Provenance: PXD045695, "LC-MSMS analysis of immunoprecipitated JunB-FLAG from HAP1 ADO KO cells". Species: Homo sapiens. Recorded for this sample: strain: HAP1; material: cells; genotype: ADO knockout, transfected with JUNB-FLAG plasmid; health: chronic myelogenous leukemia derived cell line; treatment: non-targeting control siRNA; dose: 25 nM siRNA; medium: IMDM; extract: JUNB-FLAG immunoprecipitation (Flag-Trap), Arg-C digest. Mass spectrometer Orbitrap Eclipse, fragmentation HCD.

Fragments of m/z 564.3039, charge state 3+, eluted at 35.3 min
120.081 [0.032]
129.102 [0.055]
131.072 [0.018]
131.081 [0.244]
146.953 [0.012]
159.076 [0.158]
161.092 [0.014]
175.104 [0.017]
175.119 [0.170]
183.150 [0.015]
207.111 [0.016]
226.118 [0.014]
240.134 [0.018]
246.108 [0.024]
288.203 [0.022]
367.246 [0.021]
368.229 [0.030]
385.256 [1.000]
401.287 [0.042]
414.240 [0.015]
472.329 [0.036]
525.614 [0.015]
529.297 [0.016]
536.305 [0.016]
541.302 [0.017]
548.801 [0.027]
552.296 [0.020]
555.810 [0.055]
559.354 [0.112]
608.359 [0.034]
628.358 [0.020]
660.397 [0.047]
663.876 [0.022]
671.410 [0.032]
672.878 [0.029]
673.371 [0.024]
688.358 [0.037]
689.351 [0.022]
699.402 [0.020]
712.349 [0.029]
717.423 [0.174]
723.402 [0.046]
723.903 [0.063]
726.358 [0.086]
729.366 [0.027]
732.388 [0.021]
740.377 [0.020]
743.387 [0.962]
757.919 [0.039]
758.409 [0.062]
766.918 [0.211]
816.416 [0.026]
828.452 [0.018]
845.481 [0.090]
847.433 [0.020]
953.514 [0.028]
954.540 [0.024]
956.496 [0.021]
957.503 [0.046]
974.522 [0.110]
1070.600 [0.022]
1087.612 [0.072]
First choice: SASTEKLEQGTSALIR (confidence 0.99)
Mass error: +0.1 ppm
Bonds covered: 14 of 15
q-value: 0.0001
Taxon: Homo sapiens
Neutral mass: 1689.890 Da
What each peak is: 131.081 a_2+ | 159.076 b_2+ | 175.119 y_1+ | 246.108 b_3+ | 288.203 y_2+ | 401.287 y_3+ | 414.240 y_8-H2O++ | 472.329 y_4+ | 559.354 y_5+ | 608.359 y_11++ | 660.397 y_6+ | 663.876 y_12-H2O++ | 672.878 y_12++ | 717.423 y_7+ | 723.402 y_13++ | 723.903 y_13++ iso1 | 757.919 y_14-H2O++ | 758.409 y_14-NH3++ | 766.918 y_14++ | 828.452 y_8-NH3+ | 845.481 y_8+ | 957.503 y_9-NH3+ | 974.522 y_9+ | 1087.612 y_10+